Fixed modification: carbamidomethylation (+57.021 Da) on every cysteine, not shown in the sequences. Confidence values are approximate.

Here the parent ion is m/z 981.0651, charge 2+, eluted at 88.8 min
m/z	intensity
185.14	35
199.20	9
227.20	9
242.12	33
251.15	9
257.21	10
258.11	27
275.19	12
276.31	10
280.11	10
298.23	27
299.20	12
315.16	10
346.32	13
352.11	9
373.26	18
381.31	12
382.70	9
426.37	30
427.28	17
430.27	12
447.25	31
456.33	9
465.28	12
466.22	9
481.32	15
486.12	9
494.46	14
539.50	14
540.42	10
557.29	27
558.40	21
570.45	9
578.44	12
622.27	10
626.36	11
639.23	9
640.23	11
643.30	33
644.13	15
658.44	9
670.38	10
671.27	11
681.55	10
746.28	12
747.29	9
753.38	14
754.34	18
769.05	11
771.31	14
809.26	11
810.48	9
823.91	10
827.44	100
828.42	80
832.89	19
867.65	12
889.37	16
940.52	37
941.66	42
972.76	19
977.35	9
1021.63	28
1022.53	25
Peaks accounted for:
275.19 → y2 +QK
346.32 → y3 +A
447.25 → y4 +T
643.30 → y6 +PV
827.44 → y8 +PS
940.52 → y9 +L
539.50 → y10^2 +H
185.14 → b2 +AL
298.23 → b3 +L
426.37 → b4 +Q
557.29 → b5 +M
670.38 → b6 +I
771.31 → b7 +T
1021.63 → b9 +IH
258.11 → y2-NH3
430.27 → y4-NH3
626.36 → y6-NH3
280.11 → b3-H2O
753.38 → b7-H2O
754.34 → b7-NH3
644.13 → y6 isotope
Suggested sequence: ALLQMITIHLPSPVTAQK (firm)
Calculated monoisotopic mass: 1960.1180 Da; Mass error: -1.2 ppm; Intensity explained: 45%; Source protein: Elongation factor 2 (Eef2, P58252); Residues: 349-366; Protein's organism: Mus musculus

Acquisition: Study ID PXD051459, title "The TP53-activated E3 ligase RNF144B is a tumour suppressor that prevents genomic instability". Sampled organism(s): Mus musculus. Sample conditions: material: oncogene-expressing (E1A, HRas G12V) mouse embryonic fibroblasts; genotype: Rnf144b knockdown (shRNA); medium: DMEM with 10% FBS. Proteins were digested with trypsin. Acquisition: HCD on Orbitrap Eclipse. The fragment scans are low resolution (about ±0.5 m/z).